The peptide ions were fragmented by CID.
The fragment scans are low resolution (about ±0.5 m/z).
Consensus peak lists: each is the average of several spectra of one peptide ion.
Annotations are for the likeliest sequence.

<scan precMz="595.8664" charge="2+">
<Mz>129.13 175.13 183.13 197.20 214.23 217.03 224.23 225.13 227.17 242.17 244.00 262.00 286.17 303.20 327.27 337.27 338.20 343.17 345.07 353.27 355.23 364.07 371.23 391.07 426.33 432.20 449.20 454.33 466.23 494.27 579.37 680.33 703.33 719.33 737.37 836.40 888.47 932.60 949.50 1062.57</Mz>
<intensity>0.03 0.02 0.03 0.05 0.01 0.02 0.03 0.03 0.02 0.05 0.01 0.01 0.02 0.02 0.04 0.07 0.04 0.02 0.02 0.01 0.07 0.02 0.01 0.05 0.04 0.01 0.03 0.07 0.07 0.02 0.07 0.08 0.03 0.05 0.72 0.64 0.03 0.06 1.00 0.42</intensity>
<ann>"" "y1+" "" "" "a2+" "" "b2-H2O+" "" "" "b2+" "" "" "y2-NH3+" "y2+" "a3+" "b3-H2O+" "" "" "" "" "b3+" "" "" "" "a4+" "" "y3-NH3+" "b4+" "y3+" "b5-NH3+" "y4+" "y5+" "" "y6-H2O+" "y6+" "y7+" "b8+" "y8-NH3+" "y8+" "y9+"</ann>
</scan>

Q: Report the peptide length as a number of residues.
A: 10 amino acid residues.

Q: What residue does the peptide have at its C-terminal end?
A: That is arginine (R).

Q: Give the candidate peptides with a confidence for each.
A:
1. KLLVGTLYQR (confidence 0.99)

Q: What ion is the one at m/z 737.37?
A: The peak at m/z 737.37 is the ion y6+, which here means the last 6 residues (GTLYQR), charge 1+.

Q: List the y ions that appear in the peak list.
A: y1, y2, y3, y4, y5, y6, y7, y8 and y9.

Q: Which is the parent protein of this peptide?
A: Serum paraoxonase/arylesterase 2 (Pon2, Q6AXM8), residues 339 to 348.